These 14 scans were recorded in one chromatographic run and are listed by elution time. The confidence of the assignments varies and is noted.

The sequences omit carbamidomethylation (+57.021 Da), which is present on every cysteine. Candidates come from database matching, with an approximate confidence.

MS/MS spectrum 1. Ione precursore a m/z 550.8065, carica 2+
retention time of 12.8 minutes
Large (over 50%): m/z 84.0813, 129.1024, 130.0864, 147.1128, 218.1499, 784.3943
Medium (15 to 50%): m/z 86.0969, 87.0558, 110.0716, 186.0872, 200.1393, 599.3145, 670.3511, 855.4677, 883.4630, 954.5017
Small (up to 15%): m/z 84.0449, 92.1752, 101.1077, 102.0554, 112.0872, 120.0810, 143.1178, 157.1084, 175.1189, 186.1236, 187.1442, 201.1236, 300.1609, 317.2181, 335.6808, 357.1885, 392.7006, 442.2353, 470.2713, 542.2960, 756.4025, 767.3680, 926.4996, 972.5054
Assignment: RAELEANVAK, 0.99
Theoretical neutral mass: 1099.5986 Da
Cleavages seen: 7 of 9
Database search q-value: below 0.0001
Source protein: Large ribosomal subunit protein bL9 (rplI, B6EMP3)
Assigned peaks: Imm-E-H2O (84.04), Imm-K-NH3 (84.08), Imm-L/I (86.10), Imm-N (87.06), Imm-K (101.11), Imm-E (102.06), Imm-R-NH3 (112.09), y1-H2O+ (129.10), y1-NH3+ (130.09), y1+ (147.11), internal-AN (186.09), y2-H2O+ (200.14), y2-NH3+ (201.12), y2+ (218.15), b5++ (300.16), y3+ (317.22), b6++ (335.68), b3+ (357.19), b7++ (392.70), b8++ (442.24), b4+ (470.27), prec-NH3++ (542.30), b5+ (599.31), b6+ (670.35), a7+ (756.40), b7-NH3+ (767.37), b7+ (784.39), a8+ (855.47), b8+ (883.46), y9-H2O+ (926.50), b9+ (954.50)

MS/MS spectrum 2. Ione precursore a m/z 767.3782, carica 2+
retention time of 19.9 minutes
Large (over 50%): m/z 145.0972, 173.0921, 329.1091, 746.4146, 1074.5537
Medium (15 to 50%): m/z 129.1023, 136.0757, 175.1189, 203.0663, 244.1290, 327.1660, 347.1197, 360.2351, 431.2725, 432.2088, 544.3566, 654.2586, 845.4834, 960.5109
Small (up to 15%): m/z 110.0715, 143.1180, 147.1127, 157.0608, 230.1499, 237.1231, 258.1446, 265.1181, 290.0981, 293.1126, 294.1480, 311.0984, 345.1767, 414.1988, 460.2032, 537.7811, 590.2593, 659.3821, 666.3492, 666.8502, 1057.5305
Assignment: SDSGINDVSDLAGKR, 0.99
Theoretical neutral mass: 1532.7431 Da
Cleavages seen: 12 of 14
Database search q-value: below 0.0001
Source protein: Exported protein (VSAL_I0356, B6EL36)
Assigned peaks: y1+ (175.12), b2+ (203.07), internal-SGI (258.14), b3+ (290.10), b4-H2O+ (329.11), b4+ (347.12), y3+ (360.24), y4+ (431.27), a5+ (432.21), b5+ (460.20), y10++ (537.78), y5+ (544.36), y6+ (659.38), y13++ (666.35), y13++ iso1 (666.85), y7+ (746.41), y8+ (845.48), y9+ (960.51), y10-NH3+ (1057.53), y10+ (1074.55)

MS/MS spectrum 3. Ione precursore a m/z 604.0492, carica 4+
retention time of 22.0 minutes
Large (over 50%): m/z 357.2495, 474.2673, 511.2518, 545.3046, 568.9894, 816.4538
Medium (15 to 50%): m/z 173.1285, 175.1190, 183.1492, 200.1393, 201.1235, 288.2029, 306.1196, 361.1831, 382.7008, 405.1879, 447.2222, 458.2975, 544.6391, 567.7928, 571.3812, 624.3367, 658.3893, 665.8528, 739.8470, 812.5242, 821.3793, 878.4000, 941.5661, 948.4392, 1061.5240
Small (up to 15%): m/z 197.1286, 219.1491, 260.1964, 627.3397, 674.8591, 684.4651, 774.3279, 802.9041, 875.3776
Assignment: VTVEGHADERGTPEYNIALGER, 0.90
Theoretical neutral mass: 2412.1670 Da
Cleavages seen: 9 of 21
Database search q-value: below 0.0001
Source protein: Peptidoglycan-associated lipoprotein (pal, B6EGK4)
Assigned peaks: a2+ (173.13), y1+ (175.12), b2+ (201.12), y3+ (361.18), y4+ (474.27), y5+ (545.30), y6+ (658.39), b14++ (739.85), y14++ (802.90), b15++ (821.38), b16++ (878.40)

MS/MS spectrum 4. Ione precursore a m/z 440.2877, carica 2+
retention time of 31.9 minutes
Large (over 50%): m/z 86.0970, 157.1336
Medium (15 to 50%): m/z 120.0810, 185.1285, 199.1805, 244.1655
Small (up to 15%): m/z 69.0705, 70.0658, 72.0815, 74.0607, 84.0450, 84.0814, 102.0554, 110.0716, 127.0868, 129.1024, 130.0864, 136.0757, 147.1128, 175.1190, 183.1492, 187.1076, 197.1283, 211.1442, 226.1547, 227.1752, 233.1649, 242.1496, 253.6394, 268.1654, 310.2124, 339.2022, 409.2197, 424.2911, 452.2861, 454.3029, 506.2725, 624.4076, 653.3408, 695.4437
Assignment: ALAGLPIPK, 0.99
Theoretical neutral mass: 878.5589 Da
Cleavages seen: 5 of 8
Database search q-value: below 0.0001
Source protein: Glycine--tRNA ligase beta subunit (glyS, B6EGT3)
Assigned peaks: Imm-P (70.07), Imm-K-NH3 (84.08), Imm-L/I (86.10), y1-H2O+ (129.10), y1-NH3+ (130.09), y1+ (147.11), a2+ (157.13), internal-LP-CO (183.15), b2+ (185.13), internal-LP (211.14), y2-H2O+ (226.15), internal-LAG (242.15), y2+ (244.17), internal-GLP (268.17), internal-AGLP (339.20), y4+ (454.30), y6+ (624.41), y7+ (695.44)

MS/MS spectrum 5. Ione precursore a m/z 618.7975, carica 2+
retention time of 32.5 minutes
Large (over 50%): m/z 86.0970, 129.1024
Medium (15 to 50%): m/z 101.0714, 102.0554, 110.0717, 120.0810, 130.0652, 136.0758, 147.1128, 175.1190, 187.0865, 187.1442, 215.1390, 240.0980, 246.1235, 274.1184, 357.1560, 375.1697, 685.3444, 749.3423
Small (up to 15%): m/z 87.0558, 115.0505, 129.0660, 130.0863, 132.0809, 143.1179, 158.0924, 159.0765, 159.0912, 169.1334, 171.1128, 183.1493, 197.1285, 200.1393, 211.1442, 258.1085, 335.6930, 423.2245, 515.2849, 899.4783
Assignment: SWTLPM[Oxidation]AMQR, 0.45; alternatively SWTLPMAM[Oxidation]QR, 0.45
Source protein: 3,4-dihydroxy-2-butanone 4-phosphate synthase (ribBA, B6EI98)
Assigned peaks, assuming the first: Imm-L/I (86.10), Imm-Q (101.07), y1-NH3+ (158.09), Imm-W (159.09), y1+ (175.12), a2+ (246.12), b2+ (274.12), b3-H2O+ (357.16), b3+ (375.17), y6-CH4SO+ (685.34), y6+ (749.34), y8-CH4SO+ (899.48)

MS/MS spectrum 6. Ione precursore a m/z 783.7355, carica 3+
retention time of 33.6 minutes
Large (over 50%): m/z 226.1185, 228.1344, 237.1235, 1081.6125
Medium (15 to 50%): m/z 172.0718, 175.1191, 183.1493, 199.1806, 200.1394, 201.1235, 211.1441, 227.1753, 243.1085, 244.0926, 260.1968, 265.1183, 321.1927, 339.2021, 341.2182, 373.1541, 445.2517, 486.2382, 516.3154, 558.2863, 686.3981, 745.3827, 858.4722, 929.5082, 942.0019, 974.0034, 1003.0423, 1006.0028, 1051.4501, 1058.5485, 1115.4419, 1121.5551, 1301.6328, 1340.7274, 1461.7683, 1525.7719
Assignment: LPQPM[Oxidation]QLPHGLSENAM[Oxidation]LAELK, 0.90
Theoretical neutral mass: 2348.1868 Da
Cleavages seen: 7 of 20
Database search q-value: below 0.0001
Source protein: Glycine dehydrogenase (decarboxylating) (gcvP, B6ES35)
Assigned peaks: a2+ (183.15), b2+ (211.14), y2+ (260.20), b3-H2O+ (321.19), b3+ (339.20), b10++ (558.29), y18-CH4SO++ (974.00), y18++ (1006.00), b9+ (1058.55), y10+ (1121.56), y14-CH4SO+ (1461.77), y14+ (1525.77)
Looks chimeric with: TYDQEAINDLVER [z=2] - y1+ (175.12), b2+ (265.12), y4+ (516.32), y6+ (745.38), y7+ (858.47), y8+ (929.51), y11+ (1301.63)

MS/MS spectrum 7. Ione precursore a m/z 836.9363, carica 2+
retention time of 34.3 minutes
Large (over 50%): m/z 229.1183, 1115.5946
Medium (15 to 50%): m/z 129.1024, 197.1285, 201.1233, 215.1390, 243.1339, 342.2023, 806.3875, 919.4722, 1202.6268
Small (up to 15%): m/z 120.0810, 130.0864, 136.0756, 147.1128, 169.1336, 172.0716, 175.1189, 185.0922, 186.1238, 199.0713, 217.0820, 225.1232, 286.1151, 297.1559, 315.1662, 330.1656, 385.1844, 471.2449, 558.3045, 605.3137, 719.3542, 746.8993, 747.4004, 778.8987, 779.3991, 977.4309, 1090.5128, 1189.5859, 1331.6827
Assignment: VELESPVLSNSELEK, 0.99
Theoretical neutral mass: 1671.8567 Da
Cleavages seen: 9 of 14
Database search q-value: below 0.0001
Source protein: Glutamate synthase [NADPH] large chain (gltB, B6EKZ4)
Assigned peaks: y1-H2O+ (129.10), y1-NH3+ (130.09), y1+ (147.11), internal-PV-CO (169.13), internal-SP (185.09), internal-PV (197.13), internal-ES-H2O (199.07), a2+ (201.12), internal-EL-CO (215.14), internal-ES (217.08), internal-EL-H2O (225.12), b2+ (229.12), internal-EL (243.13), internal-LSN-H2O (297.16), internal-LSN (315.17), internal-LES (330.17), b3+ (342.20), b4+ (471.24), y10++ (558.30), y5+ (605.31), y6+ (719.35), y7+ (806.39), y8+ (919.47), y10+ (1115.59), y11+ (1202.63)
Looks chimeric with: GNNVVVLGTQWGDEGK [z=2] - b2+ (172.07), b3+ (286.12), b4+ (385.18), y9+ (977.43), y10+ (1090.51), y11+ (1189.59)

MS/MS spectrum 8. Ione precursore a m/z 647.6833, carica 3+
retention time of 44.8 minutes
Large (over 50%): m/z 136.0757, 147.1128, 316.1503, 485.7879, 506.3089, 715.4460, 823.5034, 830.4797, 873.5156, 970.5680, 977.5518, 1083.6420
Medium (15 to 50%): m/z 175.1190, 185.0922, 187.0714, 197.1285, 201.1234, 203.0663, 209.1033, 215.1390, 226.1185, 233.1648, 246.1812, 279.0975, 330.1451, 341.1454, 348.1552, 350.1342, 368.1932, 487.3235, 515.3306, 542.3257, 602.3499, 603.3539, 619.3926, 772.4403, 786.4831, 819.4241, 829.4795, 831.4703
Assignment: GANGLMIGAGEPSASINLIR, 0.90
Theoretical neutral mass: 1940.0149 Da
Cleavages seen: 6 of 19
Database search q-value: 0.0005
Source protein: TonB-dependent iron-siderophore receptor (VSAL_I0137, B6EP95)
Assigned peaks: y1+ (175.12), y9++ (485.79), y4+ (515.33), y6+ (715.45), y7+ (786.48), y8+ (873.52), y9+ (970.57)

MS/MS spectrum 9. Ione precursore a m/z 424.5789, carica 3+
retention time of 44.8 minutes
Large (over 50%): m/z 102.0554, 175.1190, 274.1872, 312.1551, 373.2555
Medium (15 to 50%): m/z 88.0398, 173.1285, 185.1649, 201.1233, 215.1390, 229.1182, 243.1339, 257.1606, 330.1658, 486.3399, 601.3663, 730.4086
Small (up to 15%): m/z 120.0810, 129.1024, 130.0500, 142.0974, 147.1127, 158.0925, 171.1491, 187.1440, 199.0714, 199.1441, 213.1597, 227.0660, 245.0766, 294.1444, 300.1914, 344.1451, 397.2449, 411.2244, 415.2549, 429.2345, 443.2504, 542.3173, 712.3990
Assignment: LESLVEDLVVR, 0.99
Theoretical neutral mass: 1270.7133 Da
Cleavages seen: 9 of 10
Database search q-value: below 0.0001
Source protein: Chaperone protein DnaK (dnaK, B6EKA1)
Assigned peaks: Imm-D (88.04), Imm-E (102.06), y1-NH3+ (158.09), internal-VV-CO (171.15), internal-SL-CO (173.13), y1+ (175.12), internal-LV-CO (185.16), internal-VV (199.14), internal-SL (201.12), internal-LV (213.16), a2+ (215.14), internal-ED-H2O (227.07), internal-VE (229.12), b2+ (243.13), internal-ED (245.08), y2-NH3+ (257.16), y2+ (274.19), internal-SLV (300.19), b3-H2O+ (312.16), b3+ (330.17), internal-VED (344.15), y3+ (373.26), a4+ (415.25), internal-ESLV (429.23), b4+ (443.25), y4+ (486.34), b5+ (542.32), y5+ (601.37), y6-H2O+ (712.40), y6+ (730.41)

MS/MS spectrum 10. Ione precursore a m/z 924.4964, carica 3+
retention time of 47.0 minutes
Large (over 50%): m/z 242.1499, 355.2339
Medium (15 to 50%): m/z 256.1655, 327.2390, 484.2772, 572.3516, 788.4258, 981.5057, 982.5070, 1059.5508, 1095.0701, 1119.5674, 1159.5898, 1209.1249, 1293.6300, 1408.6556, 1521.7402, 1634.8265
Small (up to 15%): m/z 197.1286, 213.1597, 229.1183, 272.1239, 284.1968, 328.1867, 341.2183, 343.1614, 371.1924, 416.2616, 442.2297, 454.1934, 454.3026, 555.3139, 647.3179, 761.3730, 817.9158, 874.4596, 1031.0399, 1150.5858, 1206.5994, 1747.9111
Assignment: VAALVEAGVDVLLIDSSHGHSEGVLQR, 0.99
Theoretical neutral mass: 2770.4614 Da
Cleavages seen: 18 of 26
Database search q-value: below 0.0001
Source protein: Inosine-5'-monophosphate dehydrogenase (guaB, B6EGZ5)
Assigned peaks: internal-LV (213.16), internal-VE (229.12), b3+ (242.15), internal-AAL (256.17), internal-GVD (272.12), internal-ALV (284.20), a4+ (327.24), internal-DVL (328.19), internal-VLQ (341.22), internal-AGVD (343.16), b4+ (355.23), internal-GVDV (371.19), y3+ (416.26), b5+ (454.30), y5+ (572.35), y12++ (647.32), y14++ (761.37), y7+ (788.43), y15++ (817.92), y16++ (874.46), y18++ (981.51), y9+ (982.51), y19++ (1031.04), y20++ (1059.55), y21++ (1095.07), y10+ (1119.57), y22-H2O++ (1150.59), y22++ (1159.59), y11+ (1206.60), y23++ (1209.12), y12+ (1293.63), y13+ (1408.66), y14+ (1521.74), y15+ (1634.83), y16+ (1747.91)

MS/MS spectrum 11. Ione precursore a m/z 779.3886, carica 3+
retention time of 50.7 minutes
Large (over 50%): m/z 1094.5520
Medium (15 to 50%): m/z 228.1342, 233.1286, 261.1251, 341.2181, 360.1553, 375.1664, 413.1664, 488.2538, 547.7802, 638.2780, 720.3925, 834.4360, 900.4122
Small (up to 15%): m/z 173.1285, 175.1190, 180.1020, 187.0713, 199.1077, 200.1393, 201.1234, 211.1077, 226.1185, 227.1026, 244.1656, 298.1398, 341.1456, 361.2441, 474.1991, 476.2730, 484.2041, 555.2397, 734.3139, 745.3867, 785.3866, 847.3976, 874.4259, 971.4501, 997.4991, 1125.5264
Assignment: VQIM[Oxidation]PEADAATVPYNPFDLTK, 0.99
Theoretical neutral mass: 2335.1406 Da
Cleavages seen: 12 of 20
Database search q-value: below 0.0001
Source protein: Catalase (catA, Q3LSM1)
Assigned peaks: internal-TV-CO (173.13), internal-AD (187.07), internal-PE-CO (199.11), a2+ (200.14), internal-TV (201.12), b2-NH3+ (211.11), internal-PE (227.10), b2+ (228.13), internal-IM[Oxidation] (261.13), internal-PEA (298.14), b3+ (341.22), internal-PFD (360.16), y3+ (361.24), internal-PYN (375.17), internal-PEAD (413.17), internal-NPFD (474.20), y4+ (476.27), internal-PEADA (484.20), b4+ (488.25), y9++ (547.78), internal-PEADAA (555.24), y6+ (720.39), internal-PYNPFD (734.31), b7+ (785.39), y7+ (834.44), b8+ (900.41), b9+ (971.45), y8+ (997.50), y9+ (1094.55), b11-H2O+ (1125.53)

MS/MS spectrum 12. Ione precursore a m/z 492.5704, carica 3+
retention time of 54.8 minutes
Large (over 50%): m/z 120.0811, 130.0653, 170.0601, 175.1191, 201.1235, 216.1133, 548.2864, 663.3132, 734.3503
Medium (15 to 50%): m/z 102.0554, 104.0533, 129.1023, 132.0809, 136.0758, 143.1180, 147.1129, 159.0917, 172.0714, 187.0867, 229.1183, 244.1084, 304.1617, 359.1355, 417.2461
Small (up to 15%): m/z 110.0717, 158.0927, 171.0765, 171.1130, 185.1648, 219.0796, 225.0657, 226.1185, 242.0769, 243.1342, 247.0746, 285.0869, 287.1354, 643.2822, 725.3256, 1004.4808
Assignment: GWDLGNVADMLER, 0.99
Theoretical neutral mass: 1474.6875 Da
Cleavages seen: 10 of 12
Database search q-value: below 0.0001
Source protein: DNA gyrase subunit A (gyrA, B6EN41)
Assigned peaks: Imm-E (102.06), Imm-M (104.05), internal-LG-CO (143.12), y1-NH3+ (158.09), Imm-W (159.09), internal-LG (171.11), internal-GN (172.07), y1+ (175.12), internal-DL-CO (201.12), a2+ (216.11), internal-DM-CO (219.08), internal-DL (229.12), internal-LE (243.13), b2+ (244.11), internal-DM (247.07), y2-NH3+ (287.14), y2+ (304.16), b3+ (359.14), y3+ (417.25), y4+ (548.29), b6+ (643.28), y5+ (663.31), b7-NH3+ (725.33), y6+ (734.35), y9+ (1004.48)

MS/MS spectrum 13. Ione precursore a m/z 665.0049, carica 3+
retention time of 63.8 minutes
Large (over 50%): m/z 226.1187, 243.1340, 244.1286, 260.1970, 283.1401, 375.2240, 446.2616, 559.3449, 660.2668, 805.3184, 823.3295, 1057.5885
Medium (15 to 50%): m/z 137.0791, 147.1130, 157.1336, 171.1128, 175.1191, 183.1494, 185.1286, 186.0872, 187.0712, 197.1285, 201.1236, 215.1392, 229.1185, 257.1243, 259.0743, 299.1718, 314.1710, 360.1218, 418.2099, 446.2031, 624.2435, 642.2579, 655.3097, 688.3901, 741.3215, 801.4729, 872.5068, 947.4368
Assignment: EM[Oxidation]TPANYIGQAIELADKL, 0.99
Theoretical neutral mass: 1991.9874 Da
Cleavages seen: 10 of 17
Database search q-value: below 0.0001
Source protein: Adenylosuccinate lyase (purB, B6EIL0)
Assigned peaks: internal-AI-CO (157.13), internal-IG (171.11), internal-AI (185.13), internal-AN (186.09), internal-AD (187.07), internal-IE-CO (215.14), internal-IE (243.13), internal-DK (244.13), internal-GQA (257.12), b2-H2O+ (259.07), y2+ (260.20), internal-PAN (283.14), internal-IGQ (299.17), internal-AIE (314.17), b3-H2O+ (360.12), y3+ (375.22), internal-PANY (446.20), y4+ (446.26), y5+ (559.34), b6-H2O+ (642.26), b6+ (660.27), y6+ (688.39), y7+ (801.47), b7-H2O+ (805.32), b7+ (823.33), y8+ (872.51), y10+ (1057.59)

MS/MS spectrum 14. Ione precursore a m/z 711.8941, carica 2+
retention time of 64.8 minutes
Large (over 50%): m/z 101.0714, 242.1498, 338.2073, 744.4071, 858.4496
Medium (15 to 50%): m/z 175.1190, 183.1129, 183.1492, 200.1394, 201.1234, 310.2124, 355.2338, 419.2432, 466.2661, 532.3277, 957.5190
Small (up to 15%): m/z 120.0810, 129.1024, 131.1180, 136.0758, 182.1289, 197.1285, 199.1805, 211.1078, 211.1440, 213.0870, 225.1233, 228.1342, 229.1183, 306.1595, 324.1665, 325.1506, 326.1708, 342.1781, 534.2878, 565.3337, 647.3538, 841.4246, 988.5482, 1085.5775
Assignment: [Gln->pyro-Glu]-QLIQVNPDILMR, 0.99
Theoretical neutral mass: 1421.7701 Da
Cleavages seen: 10 of 11
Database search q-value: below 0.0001
Source protein: Cyclic AMP receptor protein (crp, B6EML7)
Assigned peaks: Imm-Q (101.07), y1+ (175.12), a2+ (197.13), internal-QV-CO (200.14), internal-DI-CO (201.12), internal-PD (213.09), b2+ (225.12), internal-QV (228.13), internal-DI (229.12), internal-IQ (242.15), y2+ (306.16), a3+ (310.21), internal-PDI (326.17), b3+ (338.21), internal-QVN (342.18), internal-LIQ (355.23), y3+ (419.24), b4+ (466.27), y4+ (532.33), y9-H2O++ (534.29), b5+ (565.33), y5+ (647.35), y6+ (744.41), y7-NH3+ (841.42), y7+ (858.45), y8+ (957.52), y9+ (1085.58)

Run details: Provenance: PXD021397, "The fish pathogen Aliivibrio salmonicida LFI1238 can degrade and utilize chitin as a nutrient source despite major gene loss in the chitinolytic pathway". The sample was obtained from Aliivibrio salmonicida LFI1238. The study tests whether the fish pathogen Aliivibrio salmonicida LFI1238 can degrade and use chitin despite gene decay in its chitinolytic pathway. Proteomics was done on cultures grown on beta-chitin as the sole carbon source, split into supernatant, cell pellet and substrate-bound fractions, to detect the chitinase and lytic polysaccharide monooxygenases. Sample conditions: strain: LFI1238; medium: minimal medium with 1% beta-chitin as sole carbon source; time: mid-exponential phase. Proteolytic enzyme: trypsin. Run on Q Exactive, fragmented with HCD.